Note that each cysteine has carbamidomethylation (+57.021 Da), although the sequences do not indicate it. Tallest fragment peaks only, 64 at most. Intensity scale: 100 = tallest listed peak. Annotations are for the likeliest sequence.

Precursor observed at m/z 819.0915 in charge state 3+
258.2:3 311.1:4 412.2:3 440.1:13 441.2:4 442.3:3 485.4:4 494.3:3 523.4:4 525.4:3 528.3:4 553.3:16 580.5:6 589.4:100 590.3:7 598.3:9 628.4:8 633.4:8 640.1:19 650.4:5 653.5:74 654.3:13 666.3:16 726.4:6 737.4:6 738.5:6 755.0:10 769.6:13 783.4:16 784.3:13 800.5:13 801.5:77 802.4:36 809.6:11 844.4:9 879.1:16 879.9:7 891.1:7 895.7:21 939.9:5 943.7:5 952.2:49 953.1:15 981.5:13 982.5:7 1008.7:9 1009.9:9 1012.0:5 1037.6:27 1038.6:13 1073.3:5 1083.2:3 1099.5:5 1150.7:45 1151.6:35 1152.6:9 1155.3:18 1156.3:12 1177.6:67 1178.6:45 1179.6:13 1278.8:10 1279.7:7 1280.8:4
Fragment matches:
- b3, 311.1
- a4, 412.2
- b4, 440.1
- b4 13C, 441.2
- b5, 553.3
- y10++, 589.4
- y5-NH3, 633.4
- b11++, 640.1
- y5, 650.4
- y11++, 653.5
- b6, 666.3
- y6, 737.4
- y15++, 895.7
- y16++, 952.2
- y8, 981.5
- y8 13C, 982.5
- y17++, 1008.7
- b9, 1037.6
- b9 13C, 1038.6
- y18++, 1073.3
- b10, 1150.7
- b10 13C, 1151.6
- b20++, 1155.3
- y10, 1177.6
- y10 13C, 1178.6
- b11, 1278.8
- b11 13C, 1279.7
Peptide call: [-17.0265]-QAQEIIEELLKPVDESQDFIK
Assignment confidence: near certain
Modifications: cyclisation to pyroglutamate on the N-terminus | Formula: C110H175N25O38 | Explained intensity: 62% | Cleavages seen: 11 of 20 | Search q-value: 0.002 | Measured neutral mass: 2454.253 Da | Residues whose order the peaks leave open: Q1-Q3, E7-L9, P12-V13, D14-E15, Q17-I20

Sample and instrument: Material from Arabidopsis thaliana was analysed. The protease here was trypsin. Acquisition instrument: LTQ Orbitrap Velos. Fragments were measured at unit resolution, so match them within 0.5 m/z.